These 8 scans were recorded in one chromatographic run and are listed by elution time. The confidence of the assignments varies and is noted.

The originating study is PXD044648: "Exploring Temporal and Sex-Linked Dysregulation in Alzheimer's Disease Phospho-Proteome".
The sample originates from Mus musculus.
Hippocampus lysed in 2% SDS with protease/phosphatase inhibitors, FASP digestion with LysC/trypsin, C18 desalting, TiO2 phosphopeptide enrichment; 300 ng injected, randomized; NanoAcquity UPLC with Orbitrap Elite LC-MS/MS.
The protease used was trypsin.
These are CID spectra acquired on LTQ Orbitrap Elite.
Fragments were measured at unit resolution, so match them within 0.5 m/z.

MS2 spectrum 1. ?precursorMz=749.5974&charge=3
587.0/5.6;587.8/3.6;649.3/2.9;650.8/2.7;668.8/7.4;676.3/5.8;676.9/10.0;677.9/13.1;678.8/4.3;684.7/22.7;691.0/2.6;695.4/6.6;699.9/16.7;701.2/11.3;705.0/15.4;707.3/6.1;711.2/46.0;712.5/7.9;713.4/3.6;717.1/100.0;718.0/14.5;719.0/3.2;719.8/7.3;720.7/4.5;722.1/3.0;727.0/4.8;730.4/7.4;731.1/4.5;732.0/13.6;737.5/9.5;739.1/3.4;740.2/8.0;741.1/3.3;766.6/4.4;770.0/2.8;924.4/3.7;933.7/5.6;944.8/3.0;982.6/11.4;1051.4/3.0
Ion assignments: 701.2: b17+++ or y17-H2O+++ | 705.0: y11-H2O++ | 717.1: p-H3PO4+++ | 944.8: y15++ | 982.6: b16++
Sequence: KDDS(+79.97)HSAEDS(+79.97)EDEKDDHK
Posterior probability: 50%
Other contenders: KDDSHS(+79.97)AEDS(+79.97)EDEKDDHK - 30%; KDDS(+79.97)HS(+79.97)AEDSEDEKDDHK - 10%

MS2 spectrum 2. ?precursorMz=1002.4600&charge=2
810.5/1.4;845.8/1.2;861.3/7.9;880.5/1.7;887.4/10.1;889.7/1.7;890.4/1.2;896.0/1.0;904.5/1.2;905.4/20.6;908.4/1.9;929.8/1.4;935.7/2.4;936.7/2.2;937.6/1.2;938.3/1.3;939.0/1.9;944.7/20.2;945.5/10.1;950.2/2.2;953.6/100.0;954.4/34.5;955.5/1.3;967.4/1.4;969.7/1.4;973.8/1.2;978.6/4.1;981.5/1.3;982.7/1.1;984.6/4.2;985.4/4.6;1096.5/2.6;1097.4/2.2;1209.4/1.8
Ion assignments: 953.6: p-H3PO4++ | 1096.5: b9+ | 1097.4: b9+ M+1
Sequence: SKEEQELHDIHS(+79.97)TRSK
Posterior probability: 50%
Other contenders: SKEEQELHDIHST(+79.97)RSK - 20%; SKEEQELHDIHSTRS(+79.97)K - 15%

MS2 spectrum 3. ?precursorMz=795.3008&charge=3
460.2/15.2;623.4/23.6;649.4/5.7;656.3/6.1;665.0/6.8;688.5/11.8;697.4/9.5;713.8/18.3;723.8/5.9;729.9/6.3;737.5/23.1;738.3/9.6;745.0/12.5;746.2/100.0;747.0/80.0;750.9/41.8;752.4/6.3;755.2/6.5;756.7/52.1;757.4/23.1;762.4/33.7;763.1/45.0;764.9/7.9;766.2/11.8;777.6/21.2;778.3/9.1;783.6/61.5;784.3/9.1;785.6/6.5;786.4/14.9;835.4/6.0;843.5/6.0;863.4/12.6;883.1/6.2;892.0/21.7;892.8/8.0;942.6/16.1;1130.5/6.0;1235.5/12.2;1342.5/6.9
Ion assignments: 623.4: y10++ | 665.0: y11-H3PO4++ | 713.8: y11++ | 750.9: b13-H2O++ | 755.2: y12-H2O++ | 763.1: p-H3PO4+++ | 766.2: y13-H3PO4++ | 863.4: y14++ | 892.0: y15++ | 942.6: y16++ | 1130.5: y9-H2O+
Sequence: EENQTGPTTT(+79.97)PS(+79.97)DTQDLDM(+15.99)K
Posterior probability: 50%
Other contenders: EENQTGPTTT(+79.97)PSDT(+79.97)QDLDM(+15.99)K - 30%

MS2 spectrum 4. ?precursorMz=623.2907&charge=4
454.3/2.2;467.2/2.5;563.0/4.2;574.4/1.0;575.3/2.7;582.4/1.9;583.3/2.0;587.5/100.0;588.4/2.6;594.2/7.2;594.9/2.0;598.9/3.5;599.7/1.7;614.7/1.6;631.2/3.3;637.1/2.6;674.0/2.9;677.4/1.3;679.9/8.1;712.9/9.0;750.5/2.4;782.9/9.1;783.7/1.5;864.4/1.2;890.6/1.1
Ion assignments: 454.3: b5+ | 594.2: y15+++ | 679.9: y17+++ | 712.9: y12++ or y18+++ | 782.9: y20+++
Sequence: GSPIVQEPEEASEPKEESS(+79.97)PRK
Posterior probability: 40%
Other contenders: GSPIVQEPEEAS(+79.97)EPKEESSPRK - 35%; GSPIVQEPEEASEPKEES(+79.97)SPRK - 10%

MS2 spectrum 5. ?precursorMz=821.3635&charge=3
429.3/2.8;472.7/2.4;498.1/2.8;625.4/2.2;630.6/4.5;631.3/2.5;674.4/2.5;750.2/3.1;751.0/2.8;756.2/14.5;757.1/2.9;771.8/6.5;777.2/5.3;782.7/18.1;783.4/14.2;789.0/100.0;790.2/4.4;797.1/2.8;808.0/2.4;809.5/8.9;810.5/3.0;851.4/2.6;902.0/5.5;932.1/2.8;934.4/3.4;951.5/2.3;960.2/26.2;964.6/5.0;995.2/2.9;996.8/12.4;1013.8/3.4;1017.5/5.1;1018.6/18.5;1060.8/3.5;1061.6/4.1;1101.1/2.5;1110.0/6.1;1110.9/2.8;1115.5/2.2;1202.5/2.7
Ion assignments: 498.1: y4+ | 625.4: y12-H3PO4++ | 783.4: y22+++ | 789.0: p-H3PO4+++ | 808.0: y15++ | 851.4: y16++ | 902.0: y17++ | 951.5: y18++ | 960.2: y8-NH3+ | 995.2: y19++ | 1017.5: b20-H3PO4++ | 1115.5: b11+ | 1202.5: b12+
Sequence: DKTESVTSGPLSPEGS(+79.97)PSKS(+79.97)PSK
Posterior probability: 50%
Other contenders: DKTESVTSGPLS(+79.97)PEGSPSKS(+79.97)PSK - 15%; DKTESVTSGPLSPEGS(+79.97)PSKSPS(+79.97)K - 10%

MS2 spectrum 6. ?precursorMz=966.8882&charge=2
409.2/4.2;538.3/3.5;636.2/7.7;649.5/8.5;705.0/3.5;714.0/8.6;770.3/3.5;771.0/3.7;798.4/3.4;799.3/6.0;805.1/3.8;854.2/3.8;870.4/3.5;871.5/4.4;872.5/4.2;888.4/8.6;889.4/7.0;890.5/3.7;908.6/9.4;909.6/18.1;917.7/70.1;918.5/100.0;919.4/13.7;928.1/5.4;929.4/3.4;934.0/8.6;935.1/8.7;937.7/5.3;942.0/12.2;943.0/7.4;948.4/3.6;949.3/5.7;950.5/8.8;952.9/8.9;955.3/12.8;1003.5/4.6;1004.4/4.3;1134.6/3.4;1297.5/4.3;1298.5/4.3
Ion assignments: nothing assigned
Sequence: no reliable match

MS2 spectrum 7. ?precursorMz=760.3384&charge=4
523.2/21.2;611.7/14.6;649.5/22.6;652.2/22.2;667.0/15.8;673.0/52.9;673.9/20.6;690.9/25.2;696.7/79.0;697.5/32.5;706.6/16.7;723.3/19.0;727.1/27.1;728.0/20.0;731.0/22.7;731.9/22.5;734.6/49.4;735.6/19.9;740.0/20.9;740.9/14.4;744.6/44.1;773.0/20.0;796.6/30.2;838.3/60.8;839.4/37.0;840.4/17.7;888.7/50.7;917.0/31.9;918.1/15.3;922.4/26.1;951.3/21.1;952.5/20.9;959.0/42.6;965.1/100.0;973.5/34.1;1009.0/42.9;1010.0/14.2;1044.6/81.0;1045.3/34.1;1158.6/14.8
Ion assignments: 523.2: y4+ | 611.7: b17+++ | 649.5: b18+++ | 652.2: y5+ | 673.0: b19+++ | 696.7: b20+++ | 723.3: y6+ | 731.0: b14++ | 734.6: b21+++ | 796.6: b23+++ | 838.3: y7+ | 839.4: y7+ M+1 | 888.7: b25+++ | 917.0: b17++ | 951.3: y8+ | 973.5: b18++ | 1009.0: b19++ | 1044.6: b20++ | 1045.3: b9+ | 1158.6: b22++
Sequence: KSEPSS(+79.97)PDHGSSAIEQDLAALDAEM(+15.99)TQK
Posterior probability: 65%
Other contenders: KSEPS(+79.97)SPDHGSSAIEQDLAALDAEM(+15.99)TQK - 15%; KS(+79.97)EPSSPDHGSSAIEQDLAALDAEM(+15.99)TQK - 15%

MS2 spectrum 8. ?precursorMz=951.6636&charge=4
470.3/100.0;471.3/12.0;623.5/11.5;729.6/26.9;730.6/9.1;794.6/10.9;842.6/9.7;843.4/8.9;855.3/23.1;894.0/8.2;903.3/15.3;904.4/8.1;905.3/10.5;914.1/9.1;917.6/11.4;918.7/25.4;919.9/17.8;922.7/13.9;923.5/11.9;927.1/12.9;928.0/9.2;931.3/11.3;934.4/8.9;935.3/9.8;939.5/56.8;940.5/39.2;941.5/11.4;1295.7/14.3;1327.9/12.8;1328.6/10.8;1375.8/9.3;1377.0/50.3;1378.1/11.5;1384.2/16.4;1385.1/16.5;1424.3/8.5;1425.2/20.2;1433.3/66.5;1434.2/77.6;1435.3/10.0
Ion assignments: 470.3: y9++ | 842.6: y8+ | 939.5: y9+ | 940.5: y9+ M+1 | 1327.9: b25-H3PO4++ | 1377.0: b25++ | 1384.2: b26-H3PO4++ | 1433.3: b26++
Sequence: GHDLS(+79.97)PLASDILTNTSGS(+79.97)MDEGDDYLPPTTPAVEK
Posterior probability: 10%
Other contenders: GHDLS(+79.97)PLASDILTNTS(+79.97)GSMDEGDDYLPPTTPAVEK - 10%; GHDLS(+79.97)PLAS(+79.97)DILTNTSGSMDEGDDYLPPTTPAVEK - 10%; GHDLS(+79.97)PLASDILTNT(+79.97)SGSMDEGDDYLPPTTPAVEK - 5%